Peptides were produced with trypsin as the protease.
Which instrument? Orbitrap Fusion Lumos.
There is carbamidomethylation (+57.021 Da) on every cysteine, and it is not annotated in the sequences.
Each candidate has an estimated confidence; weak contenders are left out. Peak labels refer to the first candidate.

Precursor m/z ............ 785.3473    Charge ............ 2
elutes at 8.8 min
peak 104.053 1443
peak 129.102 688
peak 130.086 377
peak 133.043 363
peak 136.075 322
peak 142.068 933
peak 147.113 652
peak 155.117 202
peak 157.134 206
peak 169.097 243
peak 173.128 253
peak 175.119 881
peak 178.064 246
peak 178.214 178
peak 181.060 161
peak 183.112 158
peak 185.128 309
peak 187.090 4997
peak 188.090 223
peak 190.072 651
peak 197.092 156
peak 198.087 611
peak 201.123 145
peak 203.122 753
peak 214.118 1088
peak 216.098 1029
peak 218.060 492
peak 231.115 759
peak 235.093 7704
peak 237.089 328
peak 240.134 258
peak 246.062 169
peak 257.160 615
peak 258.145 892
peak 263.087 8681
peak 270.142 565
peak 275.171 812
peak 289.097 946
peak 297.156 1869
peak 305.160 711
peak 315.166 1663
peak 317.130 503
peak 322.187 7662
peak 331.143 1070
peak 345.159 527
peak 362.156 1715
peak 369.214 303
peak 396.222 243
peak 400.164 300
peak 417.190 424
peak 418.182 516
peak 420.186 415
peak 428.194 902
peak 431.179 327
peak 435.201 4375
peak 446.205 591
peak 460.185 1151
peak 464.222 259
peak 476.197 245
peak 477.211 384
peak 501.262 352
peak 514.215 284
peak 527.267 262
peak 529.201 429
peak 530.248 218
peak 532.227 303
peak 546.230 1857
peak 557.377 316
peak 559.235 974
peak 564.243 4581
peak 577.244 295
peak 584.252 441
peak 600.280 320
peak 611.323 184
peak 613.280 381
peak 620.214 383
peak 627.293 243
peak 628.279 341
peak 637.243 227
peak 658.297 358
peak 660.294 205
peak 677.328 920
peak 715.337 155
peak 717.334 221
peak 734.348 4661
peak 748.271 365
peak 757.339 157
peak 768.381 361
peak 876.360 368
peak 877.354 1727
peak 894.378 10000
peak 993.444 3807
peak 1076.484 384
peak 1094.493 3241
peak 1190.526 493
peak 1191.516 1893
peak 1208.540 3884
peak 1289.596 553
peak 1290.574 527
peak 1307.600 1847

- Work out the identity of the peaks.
    147.113 y1 +K
  275.171 y2 +Q
  435.201 y3 +C
  564.243 y4 +E
  677.328 y5 +I
  734.348 y6 +G
  894.378 y7 +C
  993.444 y8 +V
  1094.493 y9 +T
  1208.540 y10 +N
  1307.600 y11 +V
  263.087 b2 +MM
  362.156 b3 +V
  476.197 b4 +N
  577.244 b5 +T
  129.102 y1-18
  130.086 y1-17
  257.160 y2-18
  258.145 y2-17
  417.190 y3-18
  546.230 y4-18
  660.294 y5-17
  876.360 y7-18
  877.354 y7-17
  1076.484 y9-18
  1190.526 y10-18
  1191.516 y10-17
  1289.596 y11-18
  1290.574 y11-17
  559.235 b5-18
  658.297 b6-18
  235.093 a2
  173.128 int(TV-28)
  183.112 int(TV-18)
  198.087 int(NT-18)
  201.123 int(TV)
  203.122 int(MV-28)
  214.118 int(VN)
  216.098 int(NT)
  218.060 int(CG)
  231.115 int(MV)
  289.097 int(CQ)
  297.156 int(VNT-18)
  315.166 int(VNT)
  317.130 int(VCG)
  331.143 int(CGI)
  345.159 int(MVN)
  446.205 int(MVNT)
  460.185 int(CGIE)
  104.053 imm. M
  133.043 imm. C(cam)

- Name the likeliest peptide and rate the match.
  MMVNTVCGIECQK
Est. probability: 99%
Other candidates: none

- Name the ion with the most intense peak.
  m/z 894.378 is labelled y7, which refers to the last 7 residues (CGIECQK), charge 1+.

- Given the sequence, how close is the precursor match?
  Using the theoretical m/z of 785.3482, one obtains an error of -1.2 ppm.

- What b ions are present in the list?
  b2, b3, b4 and b5.